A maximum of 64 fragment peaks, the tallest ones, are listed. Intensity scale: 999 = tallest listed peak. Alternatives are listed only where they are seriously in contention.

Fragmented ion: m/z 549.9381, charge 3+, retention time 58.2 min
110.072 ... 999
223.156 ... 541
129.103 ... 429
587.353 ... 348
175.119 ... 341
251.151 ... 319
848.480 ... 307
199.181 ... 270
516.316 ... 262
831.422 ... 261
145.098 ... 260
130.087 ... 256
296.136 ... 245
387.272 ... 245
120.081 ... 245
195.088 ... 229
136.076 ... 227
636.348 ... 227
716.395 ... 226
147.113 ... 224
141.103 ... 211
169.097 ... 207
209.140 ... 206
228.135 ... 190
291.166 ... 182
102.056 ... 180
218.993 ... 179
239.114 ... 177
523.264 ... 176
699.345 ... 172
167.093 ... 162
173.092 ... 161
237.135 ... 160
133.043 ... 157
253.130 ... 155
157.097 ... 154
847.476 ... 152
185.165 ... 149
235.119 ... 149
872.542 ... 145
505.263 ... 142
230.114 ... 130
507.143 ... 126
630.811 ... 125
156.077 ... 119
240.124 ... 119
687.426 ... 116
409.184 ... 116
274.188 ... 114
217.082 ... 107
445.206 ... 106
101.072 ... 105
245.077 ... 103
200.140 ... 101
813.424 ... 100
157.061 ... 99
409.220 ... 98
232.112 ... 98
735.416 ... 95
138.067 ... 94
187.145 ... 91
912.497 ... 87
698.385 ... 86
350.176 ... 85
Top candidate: SDK[GG]LC[Carbamidomethyl]VDEAELVR (0.99)
Modified residues: a diglycine remnant of ubiquitin on K3 and carbamidomethylation on C5; Molecular formula: C67H114N20O26S; Calculated monoisotopic mass: 1646.7934 Da; Error: -0.6 ppm; Matched intensity: 19%; Backbone bonds with an ion: 8 of 12; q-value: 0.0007; Taxon: Homo sapiens; Order not fixed by the main ion series: S1-K3, L4-V6
Peak assignments:
mz,ion
102.056,E immonium
133.043,C(cam) immonium
175.119,y1
274.188,y2
387.272,y3
445.206,b3
516.316,y4
587.353,y5
698.385,y6-18
716.395,y6
831.422,y7

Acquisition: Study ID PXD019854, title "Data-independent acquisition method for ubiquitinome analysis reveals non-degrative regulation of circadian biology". Source organism: Homo sapiens. Sample conditions: strain: U2OS; material: cells; treatment: MG132 (proteasome inhibitor); dose: 10 µM; time: 4 h; medium: DMEM with 10% fetal bovine serum; extract: diGly (K-ε-GG) antibody enrichment; fraction: pool P2. The proteins had been digested by trypsin. Setup: Q Exactive, HCD.